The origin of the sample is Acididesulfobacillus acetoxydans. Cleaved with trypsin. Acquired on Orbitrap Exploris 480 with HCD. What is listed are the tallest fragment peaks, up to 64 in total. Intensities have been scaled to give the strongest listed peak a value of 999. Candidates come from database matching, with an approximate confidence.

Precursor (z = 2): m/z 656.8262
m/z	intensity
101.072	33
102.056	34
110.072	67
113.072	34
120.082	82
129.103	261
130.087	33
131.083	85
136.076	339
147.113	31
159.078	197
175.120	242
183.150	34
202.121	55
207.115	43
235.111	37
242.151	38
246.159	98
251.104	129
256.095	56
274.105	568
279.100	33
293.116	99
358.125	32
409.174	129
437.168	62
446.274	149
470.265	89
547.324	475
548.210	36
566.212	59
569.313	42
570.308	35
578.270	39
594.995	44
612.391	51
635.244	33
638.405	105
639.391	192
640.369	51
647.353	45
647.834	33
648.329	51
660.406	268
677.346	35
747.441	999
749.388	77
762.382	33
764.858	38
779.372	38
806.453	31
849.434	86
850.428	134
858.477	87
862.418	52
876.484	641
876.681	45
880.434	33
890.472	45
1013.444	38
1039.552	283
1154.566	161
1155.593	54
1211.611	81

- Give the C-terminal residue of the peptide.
  R, that is, arginine.

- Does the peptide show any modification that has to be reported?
  No, none to report.

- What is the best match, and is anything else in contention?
  TGDYESITSIAR [99%]

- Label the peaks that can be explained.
  175.120 y1 | 246.159 y2 | 446.274 y4 | 547.324 y5 | 660.406 y6 | 747.441 y7 | 876.484 y8 | 1039.552 y9 | 1154.566 y10 | 1211.611 y11 | 159.078 b2 | 274.105 b3 | 437.168 b4 | 566.212 b5 | 858.477 y8-H2O | 256.095 b3-H2O | 548.210 b5-H2O | 635.244 b6-H2O | 131.083 a2 | 409.174 a4 | 251.104 internal DY-CO | 279.100 internal DY | 293.116 internal YE | 102.056 Imm-E | 136.076 Imm-Y